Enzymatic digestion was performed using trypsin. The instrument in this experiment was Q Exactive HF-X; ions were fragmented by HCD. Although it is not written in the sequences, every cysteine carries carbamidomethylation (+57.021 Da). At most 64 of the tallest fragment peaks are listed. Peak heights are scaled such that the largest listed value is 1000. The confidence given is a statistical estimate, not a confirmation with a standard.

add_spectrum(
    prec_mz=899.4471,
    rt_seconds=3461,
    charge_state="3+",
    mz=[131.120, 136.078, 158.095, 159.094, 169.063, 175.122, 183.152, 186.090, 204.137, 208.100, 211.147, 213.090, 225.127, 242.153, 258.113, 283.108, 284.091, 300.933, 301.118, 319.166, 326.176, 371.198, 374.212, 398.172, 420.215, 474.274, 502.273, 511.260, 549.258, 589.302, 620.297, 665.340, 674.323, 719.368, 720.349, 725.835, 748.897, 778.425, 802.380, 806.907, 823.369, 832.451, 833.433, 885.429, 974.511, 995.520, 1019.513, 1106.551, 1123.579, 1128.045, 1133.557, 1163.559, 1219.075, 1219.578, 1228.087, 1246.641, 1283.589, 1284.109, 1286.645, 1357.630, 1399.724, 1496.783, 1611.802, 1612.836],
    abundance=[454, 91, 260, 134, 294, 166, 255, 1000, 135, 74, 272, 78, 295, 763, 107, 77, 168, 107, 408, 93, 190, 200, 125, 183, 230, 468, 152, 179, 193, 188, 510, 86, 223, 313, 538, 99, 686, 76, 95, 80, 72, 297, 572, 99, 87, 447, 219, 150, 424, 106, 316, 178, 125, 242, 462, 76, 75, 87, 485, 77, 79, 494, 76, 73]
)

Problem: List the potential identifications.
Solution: LQEADEQLHQEEINWLMDGIER - probable

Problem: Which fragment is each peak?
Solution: 175.122: y1 +R; 474.274: y4 +GIE; 589.302: y5 +D; 720.349: y6 +M; 833.433: y7 +L; 1019.513: y8 +W; 1133.557: y9 +N; 1246.641: y10 +I; 885.429: y14^2; 1128.045: y18^2; 1163.559: y19^2 +A; 1228.087: y20^2 +E; 242.153: b2 +LQ; 371.198: b3 +E; 725.835: b12^2; 158.095: y1-17; 1219.075: y20-18^2; 1219.578: y20-17^2; 1283.589: y21-17^2; 225.127: b2-17; 159.094: immonium W
Likely co-fragmented peptide: NADPLYQYLVAETDGK/2 at m/z 898.95, with 186.090: b2; 204.137: y2; 301.118: b3; 319.166: y3; 398.172: b4; 420.215: y4; 511.260: b5; 549.258: y5; 620.297: y6; 674.323: b6; 719.368: y7; 802.380: b7; 832.451: y8; 995.520: y9; 1123.579: y10; 1286.645: y11; 1399.724: y12; 1496.783: y13